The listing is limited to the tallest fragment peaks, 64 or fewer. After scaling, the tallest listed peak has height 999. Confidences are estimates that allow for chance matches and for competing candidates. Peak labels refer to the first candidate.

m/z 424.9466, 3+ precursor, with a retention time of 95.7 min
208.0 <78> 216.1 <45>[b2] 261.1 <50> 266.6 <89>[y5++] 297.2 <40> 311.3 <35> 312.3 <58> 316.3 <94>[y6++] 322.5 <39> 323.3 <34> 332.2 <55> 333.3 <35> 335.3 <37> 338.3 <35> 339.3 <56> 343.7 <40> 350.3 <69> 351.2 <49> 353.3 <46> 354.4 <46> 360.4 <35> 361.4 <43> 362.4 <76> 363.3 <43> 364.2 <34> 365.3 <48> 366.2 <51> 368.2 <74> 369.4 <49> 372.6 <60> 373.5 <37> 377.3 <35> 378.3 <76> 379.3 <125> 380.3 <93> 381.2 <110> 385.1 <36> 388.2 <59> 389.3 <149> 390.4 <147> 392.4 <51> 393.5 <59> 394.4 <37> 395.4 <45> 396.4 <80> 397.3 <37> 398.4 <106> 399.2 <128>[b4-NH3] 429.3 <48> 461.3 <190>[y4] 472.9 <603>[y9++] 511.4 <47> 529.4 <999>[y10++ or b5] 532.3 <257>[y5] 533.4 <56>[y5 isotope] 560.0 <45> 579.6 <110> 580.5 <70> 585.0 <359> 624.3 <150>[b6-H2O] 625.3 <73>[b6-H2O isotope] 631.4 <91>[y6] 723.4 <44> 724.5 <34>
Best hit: NTISLLVAGLK[+8.0142]K[+8.0142], almost certain
Modifications: a heavy SILAC label on K11 and a heavy SILAC label on K12
Chemical formula: C45[13C]12H105N11[15N]4O16
Monoisotopic mass: 1271.8148 Da
Mass error: +2.5 ppm
Intensity explained: 45%
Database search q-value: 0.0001
Protein match: Cytoplasmic dynein 1 heavy chain 1 (DYNC1H1, Q14204)
Protein's organism: Homo sapiens

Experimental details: Sample species: Homo sapiens. Experimental condition: strain: RPE-1; material: cell lysate; extract: GFP nanotrap immunoprecipitation; silac channels: GFP (light), GFP-SNX3 (medium), GFP-SNX12 (heavy). For digestion, trypsin was used. Acquisition: CID on LTQ Orbitrap Velos. Fragment tolerance: 0.5 m/z.